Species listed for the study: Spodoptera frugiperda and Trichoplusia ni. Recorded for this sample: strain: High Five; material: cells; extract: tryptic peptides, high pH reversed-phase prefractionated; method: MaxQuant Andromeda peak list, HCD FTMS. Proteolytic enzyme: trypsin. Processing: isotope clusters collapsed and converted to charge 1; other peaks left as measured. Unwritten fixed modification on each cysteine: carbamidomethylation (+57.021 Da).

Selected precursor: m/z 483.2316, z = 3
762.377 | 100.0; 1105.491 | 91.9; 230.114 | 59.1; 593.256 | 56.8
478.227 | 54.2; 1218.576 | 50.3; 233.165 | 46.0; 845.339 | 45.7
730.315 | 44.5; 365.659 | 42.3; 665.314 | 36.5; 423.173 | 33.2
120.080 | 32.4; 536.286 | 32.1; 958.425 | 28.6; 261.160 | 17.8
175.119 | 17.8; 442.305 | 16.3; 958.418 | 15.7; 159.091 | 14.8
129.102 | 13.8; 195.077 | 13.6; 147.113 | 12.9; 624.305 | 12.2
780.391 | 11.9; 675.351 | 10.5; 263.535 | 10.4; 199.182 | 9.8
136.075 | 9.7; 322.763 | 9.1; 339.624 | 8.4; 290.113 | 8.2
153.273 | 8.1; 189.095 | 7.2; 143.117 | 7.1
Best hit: TQIFLDHN[Deamidated]SSER (prob. 99%)
Modifications: deamidation on N8; Calculated mass: 1446.6739 Da; Mass error: -0.7 ppm; Cleavages seen: 8 of 11; Neutral mass: 1446.673 Da; Residues the ladder does not order: T1-Q2, S9-E11
Annotation:
175.119 y1
478.227 y4
593.256 y5
730.315 y6
365.659 y6^2+
845.339 y7
423.173 y7^2+
958.425 y8
1105.491 y9
1218.576 y10
230.114 b2
665.314 y11-NH3^2+
233.165 int IF-CO
261.160 int IF
120.080 imm. F